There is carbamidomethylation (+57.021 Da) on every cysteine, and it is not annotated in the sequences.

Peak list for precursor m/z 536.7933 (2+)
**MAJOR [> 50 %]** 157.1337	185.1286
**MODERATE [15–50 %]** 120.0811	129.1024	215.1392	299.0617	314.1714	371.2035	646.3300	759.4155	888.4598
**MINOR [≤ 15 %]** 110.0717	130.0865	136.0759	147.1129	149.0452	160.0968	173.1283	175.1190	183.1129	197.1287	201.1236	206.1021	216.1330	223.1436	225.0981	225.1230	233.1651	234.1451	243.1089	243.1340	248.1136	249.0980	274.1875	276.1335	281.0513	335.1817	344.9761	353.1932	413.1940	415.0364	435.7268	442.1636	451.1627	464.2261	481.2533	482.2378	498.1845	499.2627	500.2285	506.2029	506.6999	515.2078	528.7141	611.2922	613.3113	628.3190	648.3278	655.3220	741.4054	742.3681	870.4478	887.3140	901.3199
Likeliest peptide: ALEIFQHSK (0.99)
Mods: none
Mass error: +0.7 ppm
Intensity explained: 71%
Protein: Large ribosomal subunit protein mL39 (MRPL39, Q9NYK5)
Location: 226-234
Observed mass: 1071.572 Da
Residues whose order the peaks leave open: A1-L2
Assigned peaks: 157.1337 is a2; 185.1286 is b2; 646.3300 is y5; 371.2035 is y3; 759.4155 is y6; 120.0811 is F immonium; 129.1024 is y1-H2O; 888.4598 is y7; 215.1392 is LE-CO internal; 314.1714 is b3; 110.0717 is H immonium; 234.1451 is y2; 353.1932 is y3-H2O; 225.0981 is HS internal; 243.1340 is LE internal; 435.7268 is y7-H2O²⁺; 482.2378 is y4-NH3; 147.1129 is y1; 870.4478 is y7-H2O; 481.2533 is y4-H2O; 130.0865 is y1-NH3; 413.1940 is FQH internal; 499.2627 is y4; 628.3190 is y5-H2O; 276.1335 is FQ internal; 741.4054 is y6-H2O; 500.2285 is FQHS internal; 216.1330 is y2-H2O; 225.1230 is LE-H2O internal

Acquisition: The sample analysed here came from Homo sapiens. The peptide ions were fragmented by HCD.